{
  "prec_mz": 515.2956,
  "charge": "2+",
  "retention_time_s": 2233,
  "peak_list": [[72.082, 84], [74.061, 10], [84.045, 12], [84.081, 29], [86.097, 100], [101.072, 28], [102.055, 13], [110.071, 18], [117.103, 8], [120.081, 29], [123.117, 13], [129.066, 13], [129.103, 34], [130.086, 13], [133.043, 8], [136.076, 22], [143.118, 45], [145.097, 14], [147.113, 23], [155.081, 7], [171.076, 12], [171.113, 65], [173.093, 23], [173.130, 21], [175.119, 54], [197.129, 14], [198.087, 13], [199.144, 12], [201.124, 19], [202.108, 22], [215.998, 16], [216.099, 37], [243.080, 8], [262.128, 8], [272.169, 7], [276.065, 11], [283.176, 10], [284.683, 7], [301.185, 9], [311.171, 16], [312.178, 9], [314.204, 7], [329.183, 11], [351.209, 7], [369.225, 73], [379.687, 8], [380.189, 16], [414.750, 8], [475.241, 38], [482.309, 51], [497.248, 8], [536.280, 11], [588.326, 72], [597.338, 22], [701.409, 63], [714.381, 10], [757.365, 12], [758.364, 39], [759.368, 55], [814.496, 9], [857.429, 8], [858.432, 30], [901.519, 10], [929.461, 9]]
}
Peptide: GASLLLYHR
Confidence: confident
Other possibilities: nothing close
Formula: C47H76N14O12
Error: -0.1 ppm
Share of listed intensity explained: 36%
Bond coverage: 7 of 8
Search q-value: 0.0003
Measured neutral mass: 1028.577 Da
Interpreted peaks: imm. L/I at 86.097, a2 at 101.072, imm. H at 110.071, b2 at 129.066, imm. Y at 136.076, y1 at 175.119, b3-18 at 198.087, b3 at 216.099, a4 at 301.185, b4-18 at 311.171, y2 at 312.178, b4 at 329.183, y5(2+) at 351.209, y3 at 475.241, y4 at 588.326, y5 at 701.409, y6 at 814.496, y7 at 901.519

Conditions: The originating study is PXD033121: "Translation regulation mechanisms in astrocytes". The sample under study is from Mus musculus. Cleaved with trypsin. Data were collected with HCD fragmentation on Q Exactive HF.